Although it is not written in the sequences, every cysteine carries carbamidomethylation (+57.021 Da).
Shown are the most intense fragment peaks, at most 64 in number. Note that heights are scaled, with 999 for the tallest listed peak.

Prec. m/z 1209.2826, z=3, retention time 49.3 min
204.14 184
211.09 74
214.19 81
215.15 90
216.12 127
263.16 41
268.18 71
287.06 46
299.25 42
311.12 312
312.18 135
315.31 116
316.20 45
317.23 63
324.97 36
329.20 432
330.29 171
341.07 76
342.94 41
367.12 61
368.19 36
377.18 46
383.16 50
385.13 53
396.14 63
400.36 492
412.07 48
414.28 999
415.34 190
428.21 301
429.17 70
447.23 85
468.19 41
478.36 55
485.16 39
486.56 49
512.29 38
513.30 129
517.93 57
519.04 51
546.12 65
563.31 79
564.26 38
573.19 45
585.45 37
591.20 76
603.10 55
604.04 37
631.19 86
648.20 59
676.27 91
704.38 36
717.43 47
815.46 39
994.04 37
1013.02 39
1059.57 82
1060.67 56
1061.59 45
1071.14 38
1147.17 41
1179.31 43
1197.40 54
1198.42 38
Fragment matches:
  204.14 y2
  215.15 b2
  299.25 y3-H2O
  311.12 b3-H2O
  317.23 y3
  329.20 b3
  414.28 y4
  415.34 y4 isotope
  428.21 b4
  429.17 b4 isotope
  513.30 y5
  563.31 a5
  591.20 b5
  676.27 y6
  1059.57 b10-NH3
  1060.67 b10-NH3 isotope
Sequence: LTNVYGPTETCVDASVHPVIPENAVKSAYVPIGK
Reliability: 50%
Next best: LTNVYGPTETCVDASVHPVIPENAVQSAYVPIGK (confidence 35%)
Neutral mass: 3624.826 Da

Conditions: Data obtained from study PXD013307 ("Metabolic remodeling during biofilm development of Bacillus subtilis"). The origin of the sample is Bacillus subtilis subsp. subtilis NCIB 3610 = ATCC 6051 = DSM 10. Recorded for this sample: strain: NCIB 3610; material: pellicle biofilm cells; time: 32 h. Digestion was done with trypsin. The fragments were produced by HCD. Low-resolution MS/MS; allow 0.5 m/z on fragment masses.